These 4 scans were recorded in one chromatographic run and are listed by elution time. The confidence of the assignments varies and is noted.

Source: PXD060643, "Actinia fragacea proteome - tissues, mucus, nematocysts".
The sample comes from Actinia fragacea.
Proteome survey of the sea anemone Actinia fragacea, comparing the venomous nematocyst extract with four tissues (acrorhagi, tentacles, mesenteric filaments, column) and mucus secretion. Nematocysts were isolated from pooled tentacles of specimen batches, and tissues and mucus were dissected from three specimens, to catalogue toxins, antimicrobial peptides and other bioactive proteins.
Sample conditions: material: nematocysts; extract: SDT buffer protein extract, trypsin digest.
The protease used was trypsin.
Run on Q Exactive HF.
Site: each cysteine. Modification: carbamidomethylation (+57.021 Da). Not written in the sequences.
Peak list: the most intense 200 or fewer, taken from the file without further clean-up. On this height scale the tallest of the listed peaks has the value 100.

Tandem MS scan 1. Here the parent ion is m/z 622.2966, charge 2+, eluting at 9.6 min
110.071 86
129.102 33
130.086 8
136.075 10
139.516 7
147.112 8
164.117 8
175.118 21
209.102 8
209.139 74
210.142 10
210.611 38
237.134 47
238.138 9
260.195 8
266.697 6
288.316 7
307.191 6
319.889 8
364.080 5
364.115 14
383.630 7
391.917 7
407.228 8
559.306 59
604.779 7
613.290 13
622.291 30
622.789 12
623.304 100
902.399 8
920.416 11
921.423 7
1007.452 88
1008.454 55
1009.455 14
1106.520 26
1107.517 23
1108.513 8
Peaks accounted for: y1 +R = 175.118 | y7 = 920.416 | y8 +S = 1007.452 | y9 +V = 1106.520 | b2 +HV = 237.134 | y7-H2O = 902.399 | a2 = 209.139 | parent-H2O(2+) = 613.290 | parent(2+) = 622.291 | immonium H = 110.071 | a2+i = 210.142 | b2+i = 238.138 | parent(2+)+i = 622.789 | y7+i = 921.423 | y8+i = 1008.454 | y8+2i = 1009.455 | y9+i = 1107.517 | y9+2i = 1108.513
Best hit: HVSTQQCLDR (prob. 0.85)
Monoisotopic mass: 1242.5775 Da
Bond coverage: 4 of 9
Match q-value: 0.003

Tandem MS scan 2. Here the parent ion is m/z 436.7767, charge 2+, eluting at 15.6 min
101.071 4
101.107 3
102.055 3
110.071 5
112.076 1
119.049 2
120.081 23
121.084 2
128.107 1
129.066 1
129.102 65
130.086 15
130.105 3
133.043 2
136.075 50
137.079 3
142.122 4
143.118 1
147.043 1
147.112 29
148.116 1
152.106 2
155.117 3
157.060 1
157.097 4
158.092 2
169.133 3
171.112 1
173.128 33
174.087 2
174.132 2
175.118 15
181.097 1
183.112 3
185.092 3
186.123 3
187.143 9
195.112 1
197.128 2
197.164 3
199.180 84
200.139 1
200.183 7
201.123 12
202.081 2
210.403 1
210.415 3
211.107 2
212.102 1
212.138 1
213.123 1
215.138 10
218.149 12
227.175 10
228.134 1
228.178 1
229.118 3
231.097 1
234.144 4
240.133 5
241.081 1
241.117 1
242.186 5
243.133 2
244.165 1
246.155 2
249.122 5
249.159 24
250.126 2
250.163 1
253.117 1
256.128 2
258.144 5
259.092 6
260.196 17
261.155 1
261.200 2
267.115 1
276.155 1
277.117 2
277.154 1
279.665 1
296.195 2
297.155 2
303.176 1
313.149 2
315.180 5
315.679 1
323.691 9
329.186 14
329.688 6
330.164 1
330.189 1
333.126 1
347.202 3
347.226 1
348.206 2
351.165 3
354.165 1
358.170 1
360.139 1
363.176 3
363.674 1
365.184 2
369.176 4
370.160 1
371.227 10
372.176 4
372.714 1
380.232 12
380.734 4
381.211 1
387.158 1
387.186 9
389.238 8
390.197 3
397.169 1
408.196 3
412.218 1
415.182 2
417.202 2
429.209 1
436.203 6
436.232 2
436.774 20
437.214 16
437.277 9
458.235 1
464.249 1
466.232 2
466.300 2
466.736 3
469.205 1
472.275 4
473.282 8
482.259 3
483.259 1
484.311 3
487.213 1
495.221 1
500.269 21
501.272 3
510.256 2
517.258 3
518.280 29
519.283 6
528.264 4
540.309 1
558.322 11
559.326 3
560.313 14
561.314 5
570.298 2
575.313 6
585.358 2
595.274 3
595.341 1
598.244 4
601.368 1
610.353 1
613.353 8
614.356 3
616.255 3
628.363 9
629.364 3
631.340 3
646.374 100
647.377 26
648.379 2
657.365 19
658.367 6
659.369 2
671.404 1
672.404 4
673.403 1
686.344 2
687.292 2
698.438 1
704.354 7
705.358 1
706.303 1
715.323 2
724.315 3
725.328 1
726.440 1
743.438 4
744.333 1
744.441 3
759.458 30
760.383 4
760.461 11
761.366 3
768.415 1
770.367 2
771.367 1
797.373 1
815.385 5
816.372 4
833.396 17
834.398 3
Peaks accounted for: y1 +K = 147.112 | y2 +L = 260.196 | y3 +E = 389.238 | y4 +E = 518.280 | y5 +K = 646.374 | y5(2+) = 323.691 | y6 +I = 759.458 | y6(2+) = 380.232 | b2 +LI = 227.175 | b4 +KE = 484.311 | b5 +E = 613.353 | b6 +L = 726.440 | y1-H2O = 129.102 | y1-NH3 = 130.086 | y2-H2O = 242.186 | y3-H2O = 371.227 | y4-H2O = 500.269 | y5-H2O = 628.363 | y5-NH3(2+) = 315.180 | b4-H2O = 466.300 | b4-NH3(2+) = 234.144 | b5-H2O = 595.341 | a2 = 199.180 | a5 = 585.358 | a6 = 698.438 | parent(2+) = 436.774 | internal EL-CO = 215.138 | internal EE-CO = 231.097 | internal KE-H2O = 240.133 | internal EE-H2O = 241.081 | internal EL = 243.133 | internal KE = 258.144 | internal EE = 259.092 | internal EEL-H2O = 354.165 | internal KEE-H2O = 369.176 | internal EEL = 372.176 | internal KEE = 387.186 | immonium K = 101.107 | immonium E = 102.055 | y1-H2O+i = 130.105 | y1+i = 148.116 | a2+i = 200.183 | b2+i = 228.178 | y2+i = 261.200 | y5-NH3(2+)+i = 315.679 | y6(2+)+i = 380.734 | parent(2+)+i = 437.277 | y4-H2O+i = 501.272 | y4+i = 519.283 | b5+i = 614.356 | y5-H2O+i = 629.364 | y5+i = 647.377 | y5+2i = 648.379 | y6+i = 760.461
Best hit: LIKEELK (prob. 0.95)
Monoisotopic mass: 871.5379 Da
Bond coverage: 6 of 6
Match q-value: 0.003

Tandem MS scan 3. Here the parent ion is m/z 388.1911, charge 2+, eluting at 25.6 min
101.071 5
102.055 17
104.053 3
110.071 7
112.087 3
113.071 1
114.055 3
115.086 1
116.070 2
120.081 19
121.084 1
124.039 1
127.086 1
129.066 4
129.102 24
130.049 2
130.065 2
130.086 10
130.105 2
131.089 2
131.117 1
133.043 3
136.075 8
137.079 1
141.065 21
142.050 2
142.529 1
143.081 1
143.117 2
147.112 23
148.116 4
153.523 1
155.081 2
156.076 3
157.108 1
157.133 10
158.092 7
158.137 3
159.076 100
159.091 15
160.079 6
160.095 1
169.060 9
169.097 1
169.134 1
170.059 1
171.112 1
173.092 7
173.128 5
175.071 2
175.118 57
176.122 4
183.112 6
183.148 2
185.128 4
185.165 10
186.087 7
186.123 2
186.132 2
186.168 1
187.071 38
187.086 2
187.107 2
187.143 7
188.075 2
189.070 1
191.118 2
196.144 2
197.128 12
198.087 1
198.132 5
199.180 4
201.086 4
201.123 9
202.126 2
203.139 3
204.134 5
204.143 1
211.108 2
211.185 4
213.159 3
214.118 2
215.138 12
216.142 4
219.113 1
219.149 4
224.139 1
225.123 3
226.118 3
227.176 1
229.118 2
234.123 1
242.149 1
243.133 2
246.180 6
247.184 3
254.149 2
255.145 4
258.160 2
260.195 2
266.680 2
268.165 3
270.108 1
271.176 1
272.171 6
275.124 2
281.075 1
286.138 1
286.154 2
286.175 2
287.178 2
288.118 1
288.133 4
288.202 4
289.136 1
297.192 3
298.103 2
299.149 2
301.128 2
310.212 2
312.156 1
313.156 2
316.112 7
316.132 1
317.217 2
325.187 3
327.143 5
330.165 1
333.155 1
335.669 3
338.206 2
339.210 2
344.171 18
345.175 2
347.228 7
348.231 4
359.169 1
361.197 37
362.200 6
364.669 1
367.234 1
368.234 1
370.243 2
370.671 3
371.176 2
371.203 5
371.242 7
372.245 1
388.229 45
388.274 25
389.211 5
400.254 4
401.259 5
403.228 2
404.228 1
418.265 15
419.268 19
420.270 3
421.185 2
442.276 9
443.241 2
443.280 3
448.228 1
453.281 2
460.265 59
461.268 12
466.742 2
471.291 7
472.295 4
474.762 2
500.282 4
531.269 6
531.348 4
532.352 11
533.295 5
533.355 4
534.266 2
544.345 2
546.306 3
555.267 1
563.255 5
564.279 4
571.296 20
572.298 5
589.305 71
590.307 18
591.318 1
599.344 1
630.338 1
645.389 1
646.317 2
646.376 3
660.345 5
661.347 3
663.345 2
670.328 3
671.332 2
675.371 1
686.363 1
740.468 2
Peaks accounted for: no assignments
Best hit: no peptide assigned

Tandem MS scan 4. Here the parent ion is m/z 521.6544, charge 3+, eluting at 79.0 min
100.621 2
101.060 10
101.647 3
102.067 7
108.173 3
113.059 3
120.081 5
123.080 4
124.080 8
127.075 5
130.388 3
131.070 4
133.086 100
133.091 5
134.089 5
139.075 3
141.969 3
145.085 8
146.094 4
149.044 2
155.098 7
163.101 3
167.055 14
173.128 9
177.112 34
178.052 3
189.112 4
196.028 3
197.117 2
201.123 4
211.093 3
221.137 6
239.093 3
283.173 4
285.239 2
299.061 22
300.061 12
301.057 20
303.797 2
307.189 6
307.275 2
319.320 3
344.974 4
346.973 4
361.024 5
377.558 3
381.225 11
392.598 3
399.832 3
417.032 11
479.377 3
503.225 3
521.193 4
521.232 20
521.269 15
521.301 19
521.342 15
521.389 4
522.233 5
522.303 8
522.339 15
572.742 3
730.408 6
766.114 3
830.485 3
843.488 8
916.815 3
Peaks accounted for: no assignments
Best hit: no peptide assigned